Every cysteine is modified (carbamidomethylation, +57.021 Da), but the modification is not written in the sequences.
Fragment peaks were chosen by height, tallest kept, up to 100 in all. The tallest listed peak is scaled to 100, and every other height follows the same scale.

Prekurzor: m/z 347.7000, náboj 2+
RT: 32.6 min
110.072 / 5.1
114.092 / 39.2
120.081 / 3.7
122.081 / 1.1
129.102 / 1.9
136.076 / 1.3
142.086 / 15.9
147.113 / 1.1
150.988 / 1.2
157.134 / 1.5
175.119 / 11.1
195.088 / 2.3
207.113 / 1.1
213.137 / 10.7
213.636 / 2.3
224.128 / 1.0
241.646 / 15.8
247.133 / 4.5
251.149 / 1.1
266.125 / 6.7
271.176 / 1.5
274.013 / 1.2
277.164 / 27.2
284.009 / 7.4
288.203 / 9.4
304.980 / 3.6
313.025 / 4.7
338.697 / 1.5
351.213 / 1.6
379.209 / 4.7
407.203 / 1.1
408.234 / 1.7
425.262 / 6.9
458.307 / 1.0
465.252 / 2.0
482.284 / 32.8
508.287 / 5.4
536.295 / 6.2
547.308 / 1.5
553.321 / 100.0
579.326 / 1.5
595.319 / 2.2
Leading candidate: (ac)-VAGHLR, high
Modifications: acetylation on the N-terminus | Elemental formula: C30H51N11O8 | Cleavages seen: 5 of 5
Fragment annotation: y1 = 175.12 | y2 = 288.20 | y3 = 425.26 | y4 = 482.28 | y4(2+) = 241.65 | y5 = 553.32 | y5(2+) = 277.16 | b1 = 142.09 | b4 = 407.20 | y2-17 = 271.18 | y3-17 = 408.23 | y4-17 = 465.25 | y5-17 = 536.30 | a1 = 114.09 | a4 = 379.21 | prec-18(2+) = 338.70 | internal GH = 195.09 | internal HL = 251.15 | internal AGH = 266.13 | imm H = 110.07

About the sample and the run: Species: Homo sapiens. Fragmentation was done with HCD.